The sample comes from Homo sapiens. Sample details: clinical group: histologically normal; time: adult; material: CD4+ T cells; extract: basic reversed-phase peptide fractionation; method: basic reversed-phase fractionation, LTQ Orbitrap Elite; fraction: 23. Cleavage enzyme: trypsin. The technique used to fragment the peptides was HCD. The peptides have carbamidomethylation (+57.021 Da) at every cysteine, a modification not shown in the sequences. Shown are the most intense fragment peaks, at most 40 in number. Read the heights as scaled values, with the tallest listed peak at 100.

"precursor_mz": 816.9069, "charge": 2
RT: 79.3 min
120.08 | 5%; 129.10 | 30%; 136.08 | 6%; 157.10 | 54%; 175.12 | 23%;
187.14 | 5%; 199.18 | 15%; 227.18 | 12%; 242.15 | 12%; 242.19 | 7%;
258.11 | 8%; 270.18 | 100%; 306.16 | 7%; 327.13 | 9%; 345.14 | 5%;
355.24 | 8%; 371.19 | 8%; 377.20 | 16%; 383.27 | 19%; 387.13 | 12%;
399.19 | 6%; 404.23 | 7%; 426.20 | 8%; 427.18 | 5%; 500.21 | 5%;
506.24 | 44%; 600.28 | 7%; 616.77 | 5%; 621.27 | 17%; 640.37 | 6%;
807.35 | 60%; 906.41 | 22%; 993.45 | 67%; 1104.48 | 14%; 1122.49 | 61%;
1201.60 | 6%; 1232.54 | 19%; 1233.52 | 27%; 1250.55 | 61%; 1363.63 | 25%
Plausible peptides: {"[Carbamyl]-LLIQESVWDEAMR": "high"}
PTMs: carbamylation on the N-terminus
Calculated monoisotopic mass: 1631.7977 Da
Mass error: +0.9 ppm
Cleavages seen: 12 of 12
Organism: Homo sapiens
Measured neutral mass: 1631.799 Da
Matched peaks: a1 (129.10), b1 (157.10), y1 (175.12), internal-LI-28 (199.18), internal-LI (227.18), internal-IQ (242.15), a2 (242.19), internal-QE (258.11), b2 (270.18), y2 (306.16), internal-QES-18 (327.13), internal-QES (345.14), internal-LIQ (355.24), internal-IQE (371.19), y3 (377.20), b3 (383.27), y4 (506.24), y10-18^2+ (616.77), y5 (621.27), b5 (640.37), y6 (807.35), y7 (906.41), y8 (993.45), y9-18 (1104.48), y9 (1122.49), y10-18 (1232.54), y10-17 (1233.52), y10 (1250.55), y11 (1363.63)